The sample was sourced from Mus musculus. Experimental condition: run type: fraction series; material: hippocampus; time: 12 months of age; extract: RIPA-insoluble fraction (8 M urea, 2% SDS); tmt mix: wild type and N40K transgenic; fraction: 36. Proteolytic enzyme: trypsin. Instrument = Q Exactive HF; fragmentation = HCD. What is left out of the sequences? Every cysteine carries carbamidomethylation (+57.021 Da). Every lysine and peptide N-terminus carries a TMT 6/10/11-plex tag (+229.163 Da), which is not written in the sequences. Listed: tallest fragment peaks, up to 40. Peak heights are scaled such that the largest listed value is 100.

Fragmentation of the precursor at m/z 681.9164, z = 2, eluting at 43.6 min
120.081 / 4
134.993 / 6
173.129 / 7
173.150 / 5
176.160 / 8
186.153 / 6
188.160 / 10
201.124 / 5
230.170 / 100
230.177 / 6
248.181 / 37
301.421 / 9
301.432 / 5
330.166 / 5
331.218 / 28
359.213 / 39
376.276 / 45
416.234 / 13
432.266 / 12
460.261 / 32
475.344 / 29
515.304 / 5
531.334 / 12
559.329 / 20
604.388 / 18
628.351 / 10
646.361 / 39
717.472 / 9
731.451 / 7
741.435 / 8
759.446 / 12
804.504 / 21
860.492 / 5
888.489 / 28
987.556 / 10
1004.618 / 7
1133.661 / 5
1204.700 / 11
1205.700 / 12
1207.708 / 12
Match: ETVSIEVK
Certainty: 0.99
Elemental formula: C55[13C]8H109N11[15N]2O19
Error: +0.8 ppm
Cleavages seen: 7 of 7
Protein match: Methyl-CpG-binding protein 2 (Mecp2, Q9Z2D6)
Location: 310-317
Organism: Mus musculus
Neutral mass: 1361.818 Da
Order not shown by the fragments: none
Annotation: internal TV-CO (173.129), internal TV (201.124), tag ion (230.170), internal SIE (330.166), a1 (331.218), b1 (359.213), y1 (376.276), a2 (432.266), b2 (460.261), y2 (475.344), a3 (531.334), b3 (559.329), y3 (604.388), b4-H2O (628.351), b4 (646.361), y4 (717.472), a5 (731.451), b5-H2O (741.435), b5 (759.446), y5 (804.504), a6 (860.492), b6 (888.489), b7 (987.556), y7 (1004.618)